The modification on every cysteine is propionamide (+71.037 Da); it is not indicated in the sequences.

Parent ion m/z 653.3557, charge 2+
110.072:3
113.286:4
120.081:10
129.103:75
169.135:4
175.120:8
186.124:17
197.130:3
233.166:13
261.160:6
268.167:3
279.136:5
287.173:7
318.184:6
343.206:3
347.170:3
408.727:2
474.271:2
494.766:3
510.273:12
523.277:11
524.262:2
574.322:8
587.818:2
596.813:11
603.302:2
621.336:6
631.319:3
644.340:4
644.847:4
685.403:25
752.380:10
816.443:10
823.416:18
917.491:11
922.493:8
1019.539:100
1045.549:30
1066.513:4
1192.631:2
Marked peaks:
  1019.539 y9+
  823.416 y7+
  186.124 GK internal
  510.273 y9++
  120.081 F immonium
  752.380 y6+
  922.493 y8+
  175.120 y1+
  574.322 y10++
  287.173 b3+
  318.184 FGI internal
  621.336 y5+
  169.135 PV-CO internal
  644.847 precursor-NH3++
  197.130 PV internal
  268.167 PVA internal
  474.271 y4+
  603.302 PVAMFG internal
Ranking:
#1 TGKPVAMFGIER [firm, 99%]
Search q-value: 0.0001
Source protein: (2R)-sulfolactate sulfo-lyase subunit beta (SAMN02745219_00775, A0A1M6CVZ7)
Measured neutral mass: 1304.697 Da
Stretches of unproven order: T1-G2, G9-E11

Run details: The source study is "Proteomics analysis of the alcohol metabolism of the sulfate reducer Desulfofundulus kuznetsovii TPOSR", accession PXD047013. Species of origin: Desulfofundulus sp. TPOSR. Conditions of this sample: strain: TPOSR (DSM 110707); genome: GCF_011393055.1; material: cells; treatment: lactate (20 mM) as electron donor; time: mid-exponential phase. The protease here was trypsin. Spectra from Orbitrap Exploris 480, fragmentation method HCD.